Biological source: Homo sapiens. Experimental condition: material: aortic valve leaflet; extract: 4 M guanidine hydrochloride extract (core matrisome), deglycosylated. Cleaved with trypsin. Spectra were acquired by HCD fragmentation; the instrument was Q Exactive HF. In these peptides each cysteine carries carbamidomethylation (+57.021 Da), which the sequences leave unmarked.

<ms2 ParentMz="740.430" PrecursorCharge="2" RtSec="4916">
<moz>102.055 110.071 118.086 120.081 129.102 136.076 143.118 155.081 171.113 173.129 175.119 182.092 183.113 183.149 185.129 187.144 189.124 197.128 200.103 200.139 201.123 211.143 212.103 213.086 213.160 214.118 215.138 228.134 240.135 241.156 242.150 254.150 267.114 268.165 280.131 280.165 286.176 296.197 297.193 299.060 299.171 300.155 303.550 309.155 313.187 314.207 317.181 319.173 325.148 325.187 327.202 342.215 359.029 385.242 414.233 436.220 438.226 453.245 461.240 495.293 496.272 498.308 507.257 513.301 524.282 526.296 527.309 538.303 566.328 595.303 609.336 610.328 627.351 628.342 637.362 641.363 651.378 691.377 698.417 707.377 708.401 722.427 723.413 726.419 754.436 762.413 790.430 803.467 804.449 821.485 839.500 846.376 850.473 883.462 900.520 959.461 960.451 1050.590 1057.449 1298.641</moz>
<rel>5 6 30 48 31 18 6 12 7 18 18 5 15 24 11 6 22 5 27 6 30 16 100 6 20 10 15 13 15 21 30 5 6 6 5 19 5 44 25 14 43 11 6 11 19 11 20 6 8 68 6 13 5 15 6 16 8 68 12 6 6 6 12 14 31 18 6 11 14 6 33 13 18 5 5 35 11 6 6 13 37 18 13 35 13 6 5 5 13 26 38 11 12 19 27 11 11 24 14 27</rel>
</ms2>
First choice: VTIAQGGVLPNIQAV - 99%
Theoretical neutral mass: 1478.8457 Da; Explained intensity: 46%; Backbone bonds with an ion: 11 of 14; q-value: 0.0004; Neutral mass: 1478.845 Da; Residues the ladder does not order: V1-T2, P10-N11
Marked peaks: y1 = 118.086, y2 = 189.124, y3 = 317.181, y6 = 641.363, y7 = 754.436, b2 = 201.123, b3 = 314.207, b4 = 385.242, b5 = 513.301, b7 = 627.351, b8 = 726.419, b9 = 839.500, b11 = 1050.590, y2-H2O = 171.113, y3-H2O = 299.171, y3-NH3 = 300.155, b2-H2O = 183.113, b3-H2O = 296.197, b5-H2O = 495.293, b5-NH3 = 496.272, b7-H2O = 609.336, b7-NH3 = 610.328, b8-H2O = 708.401, b9-H2O = 821.485, a2 = 173.129, a8 = 698.417, int. GGV = 214.118, int. TIA-H2O = 268.165, int. TIA = 286.176, int. IAQ = 313.187, int. LPN = 325.187, int. GGVL = 327.202, int. TIAQ = 414.233, int. PNIQ = 453.245, int. PNIQA = 524.282